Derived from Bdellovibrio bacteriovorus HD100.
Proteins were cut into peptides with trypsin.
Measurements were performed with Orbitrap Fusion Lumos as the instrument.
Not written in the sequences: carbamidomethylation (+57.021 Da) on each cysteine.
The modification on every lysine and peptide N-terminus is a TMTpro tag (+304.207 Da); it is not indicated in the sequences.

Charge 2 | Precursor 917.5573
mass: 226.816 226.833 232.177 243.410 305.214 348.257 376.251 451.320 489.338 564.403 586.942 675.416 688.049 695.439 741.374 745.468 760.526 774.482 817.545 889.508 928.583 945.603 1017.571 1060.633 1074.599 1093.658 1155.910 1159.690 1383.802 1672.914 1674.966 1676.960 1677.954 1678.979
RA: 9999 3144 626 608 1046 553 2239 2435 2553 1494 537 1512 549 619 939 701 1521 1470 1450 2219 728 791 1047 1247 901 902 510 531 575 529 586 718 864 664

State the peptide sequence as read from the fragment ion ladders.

With m/z 917.5573 and charge 2+, the precursor has a neutral mass of 1833.100 Da.

Starting from water plus a proton (19.018), the y series reads from the C-terminus:
y1 451.320: +432.302 = K(+304.21)
y2 564.403: +113.083 = L/I
y4 760.526: +196.123 = possibly P + V (order not shown)
y5 817.545: +57.019 = G
y6 945.603: +128.058 = Q
y7 1060.633: +115.030 = D
y8 1159.690: +99.057 = V
Difference between MH+ and the last y ion: 674.42 = an unassigned stretch

For the b series, read from the N-terminus and start from a proton (1.007):
b1 376.251: +375.244 = A with the terminal +304.21
b2 489.338: +113.087 = L/I
b3 675.416: +186.078 = W
b4 774.482: +99.066 = V
b5 889.508: +115.026 = D
b6 1017.571: +128.063 = Q
b7 1074.599: +57.028 = G
b? 1383.802: +309.203 = an unassigned stretch
Delta (MH+ - H2O - last b): 432.29 = K(+304.21)

Sequence with mass gaps: ALWVDQG{196.123}LK. L stands for leucine or isoleucine, which have the same mass.

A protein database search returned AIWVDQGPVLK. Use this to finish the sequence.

- PV: calculated 196.121, observed 196.123
Calculated mass 1833.101 Da; observed 1833.100 Da.

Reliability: almost certain
Annotated peaks:
305.214  intact tag
348.257  a(1)
376.251  b(1)
451.320  y(1)
489.338  b(2)
564.403  y(2)
675.416  b(3)
760.526  y(4)
774.482  b(4)
817.545  y(5)
889.508  b(5)
928.583  y(6)-NH3
945.603  y(6)
1017.571  b(6)
1060.633  y(7)
1074.599  b(7)
1159.690  y(8)
1383.802  b(10)